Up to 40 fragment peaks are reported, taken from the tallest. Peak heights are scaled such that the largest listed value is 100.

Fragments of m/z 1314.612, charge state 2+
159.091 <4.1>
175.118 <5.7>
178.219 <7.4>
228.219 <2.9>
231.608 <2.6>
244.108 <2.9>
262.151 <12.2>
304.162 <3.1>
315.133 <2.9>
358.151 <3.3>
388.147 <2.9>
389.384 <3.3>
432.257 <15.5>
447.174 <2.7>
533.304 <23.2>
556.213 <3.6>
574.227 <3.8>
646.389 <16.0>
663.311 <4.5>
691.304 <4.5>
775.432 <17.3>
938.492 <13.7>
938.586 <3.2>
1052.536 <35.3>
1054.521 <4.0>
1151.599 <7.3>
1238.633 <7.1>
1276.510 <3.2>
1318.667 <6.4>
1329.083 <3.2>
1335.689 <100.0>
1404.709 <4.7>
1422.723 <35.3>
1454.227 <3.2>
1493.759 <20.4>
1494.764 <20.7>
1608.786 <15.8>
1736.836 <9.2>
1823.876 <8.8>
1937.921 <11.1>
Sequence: VSSSSGWNSQDASPSVNYEITGLSR (almost certain, 99%)
Calculated mass: 2627.2100 Da
Matched intensity: 90%
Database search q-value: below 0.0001
From protein: Fibronectin, type III domain protein (Fjoh_0912, A5FLH1)
Observed mass: 2627.209 Da
Marked peaks:
y1	175.12
y2	262.15
y4	432.26
y5	533.30
y6	646.39
y7	775.43
y8	938.49
y9	1052.54
y10	1151.60
y11	1238.63
y12	1335.69
y13	1422.72
y14	1493.76
y15	1608.79
y16	1736.84
y17	1823.88
y18	1937.92
b7	691.30
y12-17	1318.67
y13-18	1404.71
b13-17	1276.51
a7	663.31
int. GW	244.11
int. QDA	315.13
int. GWN	358.15
immonium W	159.09
y14 iso1	1494.76

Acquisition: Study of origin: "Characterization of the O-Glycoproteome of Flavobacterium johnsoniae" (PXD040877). The sample was sourced from Flavobacterium johnsoniae UW101. The sample: strain: UW101; extract: SDS-PAGE gel bands, trypsin digest. Proteins were proteolysed with trypsin. Instrument of acquisition: Orbitrap Fusion Lumos.